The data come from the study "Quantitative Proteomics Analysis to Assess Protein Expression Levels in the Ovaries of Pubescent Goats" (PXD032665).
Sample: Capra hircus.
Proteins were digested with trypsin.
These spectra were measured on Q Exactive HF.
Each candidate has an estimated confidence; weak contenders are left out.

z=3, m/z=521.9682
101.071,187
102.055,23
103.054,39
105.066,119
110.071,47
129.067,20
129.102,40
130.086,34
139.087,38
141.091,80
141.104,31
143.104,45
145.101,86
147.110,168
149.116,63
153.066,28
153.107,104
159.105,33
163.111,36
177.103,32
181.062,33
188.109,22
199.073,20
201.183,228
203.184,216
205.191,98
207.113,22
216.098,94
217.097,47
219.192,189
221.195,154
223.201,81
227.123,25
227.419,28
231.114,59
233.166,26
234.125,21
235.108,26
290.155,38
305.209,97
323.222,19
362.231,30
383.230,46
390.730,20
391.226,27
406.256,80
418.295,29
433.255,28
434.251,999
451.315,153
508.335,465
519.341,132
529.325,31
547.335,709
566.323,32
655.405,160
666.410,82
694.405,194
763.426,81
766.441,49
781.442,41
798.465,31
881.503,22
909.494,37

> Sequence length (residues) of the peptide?
Residues: 8.

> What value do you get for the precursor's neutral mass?
From (m/z − 1.00728) × 3 we get 1562.883 Da.

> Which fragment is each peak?
101.071: Q immonium | 102.055: E immonium | 207.113: int. FS-28 | 216.098: int. SQ | 217.097: int. FS-18 | 235.108: int. FS | 305.209: cleaved tag | 406.256: a1 | 434.251: b1 | 451.315: y1 | 508.335: y2 | 519.341: a2 | 529.325: b2-18 | 547.335: b2 | 655.405: y3 | 666.410: a3 | 694.405: b3 | 763.426: b4-18 | 766.441: y4-17 | 781.442: b4 | 881.503: a5 | 909.494: b5

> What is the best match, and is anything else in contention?
(itraq8)-ELFSQFGK(itraq8) (prob. 99%)

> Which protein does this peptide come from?
Polyadenylate-binding protein (PABPC4, A0A452F9K1), residues 209 to 216; the same sequence is also encoded elsewhere (other genes: 4).

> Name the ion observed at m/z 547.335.
m/z: 547.335 | Ion: b2 | Description: the first 2 residues (EL), charge 1+

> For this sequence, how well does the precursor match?
The expected m/z is 521.9712, making the error -5.8 ppm.